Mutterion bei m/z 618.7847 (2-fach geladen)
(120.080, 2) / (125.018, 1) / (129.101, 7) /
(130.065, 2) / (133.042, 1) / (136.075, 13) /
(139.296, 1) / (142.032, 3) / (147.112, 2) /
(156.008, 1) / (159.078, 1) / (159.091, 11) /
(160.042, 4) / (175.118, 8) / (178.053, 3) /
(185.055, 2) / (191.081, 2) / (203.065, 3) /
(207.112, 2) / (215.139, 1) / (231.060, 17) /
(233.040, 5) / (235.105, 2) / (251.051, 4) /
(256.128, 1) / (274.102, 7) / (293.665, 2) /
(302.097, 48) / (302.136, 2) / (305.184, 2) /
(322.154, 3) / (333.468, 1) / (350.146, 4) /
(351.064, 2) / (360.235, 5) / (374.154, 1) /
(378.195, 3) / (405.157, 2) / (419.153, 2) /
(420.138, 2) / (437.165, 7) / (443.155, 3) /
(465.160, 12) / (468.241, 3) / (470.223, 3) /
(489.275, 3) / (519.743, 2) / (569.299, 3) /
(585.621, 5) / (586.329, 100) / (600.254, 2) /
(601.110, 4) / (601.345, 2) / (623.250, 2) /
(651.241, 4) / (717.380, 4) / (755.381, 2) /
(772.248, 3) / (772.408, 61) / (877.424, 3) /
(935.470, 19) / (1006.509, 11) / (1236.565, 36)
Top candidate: DDAYWPEGKR
Conf.: secure
Mods: none
Matched intensity: 81%
Bond coverage: 7 of 9
Taxon: Homo sapiens
Precursor neutral mass: 1235.555 Da
Residues whose order the peaks leave open: G8-K9
Assignments: [(175.118, "y1"), (360.235, "y3"), (489.275, "y4"), (586.329, "y5"), (293.665, "y5 2+"), (772.408, "y6"), (935.470, "y7"), (468.241, "y7 2+"), (1006.509, "y8"), (231.060, "b2"), (302.097, "b3"), (465.160, "b4"), (651.241, "b5"), (569.299, "y5-NH3"), (755.381, "y6-NH3"), (378.195, "y6-NH3 2+"), (203.065, "a2"), (274.102, "a3"), (437.165, "a4"), (1236.565, "parent"), (207.112, "int. AY-CO"), (235.105, "int. AY"), (322.154, "int. YW-CO"), (350.146, "int. YW"), (136.075, "immonium Y"), (159.091, "immonium W")]

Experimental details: In terms of species, the sample is from Homo sapiens. Experimental condition: strain: HTR-8/SVneo; material: cell lysate; treatment: anti-HA immunoprecipitation; extract: anti-HA immunoprecipitate, in-gel tryptic digest. Enzymatic digestion was performed using trypsin. Instrument of acquisition: Orbitrap Eclipse. Fragment m/z values are singly charged equivalents where a charge could be assigned, and as recorded otherwise.